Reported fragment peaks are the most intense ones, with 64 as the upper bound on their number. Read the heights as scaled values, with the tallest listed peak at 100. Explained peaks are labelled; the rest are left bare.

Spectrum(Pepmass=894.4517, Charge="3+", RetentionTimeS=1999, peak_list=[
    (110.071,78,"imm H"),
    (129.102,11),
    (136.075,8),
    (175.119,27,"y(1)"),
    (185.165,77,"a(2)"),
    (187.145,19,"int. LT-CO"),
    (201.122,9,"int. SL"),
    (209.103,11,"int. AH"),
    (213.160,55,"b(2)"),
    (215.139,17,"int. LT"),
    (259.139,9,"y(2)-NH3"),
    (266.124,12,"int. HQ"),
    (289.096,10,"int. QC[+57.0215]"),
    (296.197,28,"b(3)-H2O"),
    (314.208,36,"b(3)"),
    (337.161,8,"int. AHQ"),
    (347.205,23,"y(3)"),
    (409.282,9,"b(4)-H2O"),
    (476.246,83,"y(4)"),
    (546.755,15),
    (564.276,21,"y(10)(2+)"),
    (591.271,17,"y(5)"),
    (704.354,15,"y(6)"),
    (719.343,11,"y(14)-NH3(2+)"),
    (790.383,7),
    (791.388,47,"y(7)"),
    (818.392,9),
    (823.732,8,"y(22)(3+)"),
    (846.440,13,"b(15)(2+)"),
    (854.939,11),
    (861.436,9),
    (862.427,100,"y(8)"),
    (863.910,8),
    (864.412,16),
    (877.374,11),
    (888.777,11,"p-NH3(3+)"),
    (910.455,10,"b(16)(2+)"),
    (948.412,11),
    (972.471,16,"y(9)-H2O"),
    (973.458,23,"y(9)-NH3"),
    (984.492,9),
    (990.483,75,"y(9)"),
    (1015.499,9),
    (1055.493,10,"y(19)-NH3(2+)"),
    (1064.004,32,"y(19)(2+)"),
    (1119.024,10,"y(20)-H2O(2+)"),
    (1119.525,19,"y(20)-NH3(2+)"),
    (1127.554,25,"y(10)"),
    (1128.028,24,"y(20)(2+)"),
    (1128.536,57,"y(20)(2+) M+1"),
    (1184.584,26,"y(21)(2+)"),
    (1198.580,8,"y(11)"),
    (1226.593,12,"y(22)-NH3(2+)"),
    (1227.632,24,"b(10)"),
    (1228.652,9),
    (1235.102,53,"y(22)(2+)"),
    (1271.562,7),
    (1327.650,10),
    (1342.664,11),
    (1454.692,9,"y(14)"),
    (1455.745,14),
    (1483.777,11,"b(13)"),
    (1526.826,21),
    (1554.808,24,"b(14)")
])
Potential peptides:
  VLTLQC[+57.0215]QLRDQGAAHQASLDEATR (99%)
Theoretical neutral mass: 2680.3351 Da
Error: -0.7 ppm

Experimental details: Sample details: run type: standard. Peptides were fragmented with HCD. No biological sample was used; the peptides were synthesised.